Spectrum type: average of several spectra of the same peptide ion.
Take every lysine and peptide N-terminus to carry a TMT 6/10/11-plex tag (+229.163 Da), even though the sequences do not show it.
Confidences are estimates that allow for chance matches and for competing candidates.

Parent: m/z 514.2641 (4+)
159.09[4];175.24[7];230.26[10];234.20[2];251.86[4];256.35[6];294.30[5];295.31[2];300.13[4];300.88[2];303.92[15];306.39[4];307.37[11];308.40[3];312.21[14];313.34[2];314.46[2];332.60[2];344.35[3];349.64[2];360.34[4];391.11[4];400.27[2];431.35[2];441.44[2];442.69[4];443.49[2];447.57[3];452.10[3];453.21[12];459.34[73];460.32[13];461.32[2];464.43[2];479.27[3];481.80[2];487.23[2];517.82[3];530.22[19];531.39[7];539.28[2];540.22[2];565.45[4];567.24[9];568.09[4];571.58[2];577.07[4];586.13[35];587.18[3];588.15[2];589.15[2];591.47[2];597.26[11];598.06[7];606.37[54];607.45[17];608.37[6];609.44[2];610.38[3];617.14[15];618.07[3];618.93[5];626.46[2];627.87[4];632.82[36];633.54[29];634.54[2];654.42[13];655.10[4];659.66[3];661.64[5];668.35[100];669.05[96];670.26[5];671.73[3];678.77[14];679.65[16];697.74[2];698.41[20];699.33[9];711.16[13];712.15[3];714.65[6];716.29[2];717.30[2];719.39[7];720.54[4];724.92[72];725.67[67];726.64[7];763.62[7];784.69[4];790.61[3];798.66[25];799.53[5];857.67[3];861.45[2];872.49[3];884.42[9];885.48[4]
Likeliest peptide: GGWPAWHGDAALFFHR
Assignment confidence: 99%
Runners-up: none in contention
Modified residues: only the fixed ones | Formula: C96[13C]4H133N26[15N]O21 | Monoisotopic mass: 2053.0274 Da | Share of listed intensity explained: 55% | Backbone bonds with an ion: 10 of 15 | Residues whose order the peaks leave open: G1-W3, P4-A5, H7-D9
Ion assignments:
b11++	668.35
y3+	459.34
b12++	724.92
y4+	606.37
b10++	632.82
y10++	586.13
b13++	798.66
b5+	698.41
b3+	530.22
y4+ isotope	607.45
y4++	303.92
y11++	678.77
y2+	312.21
y3+ isotope	460.32
y11+++	453.21
b9++	597.26
y3++	230.26
b6+ or y15++	884.42
b5+ isotope	699.33
y5+	719.39
y1+	175.24
b3+ isotope	531.39
imm W	159.09
y5+ isotope	720.54
y7+	861.45

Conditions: Source organism: Zea mays. MS2 fragmentation method: CID. Low-resolution MS/MS; allow 0.5 m/z on fragment masses.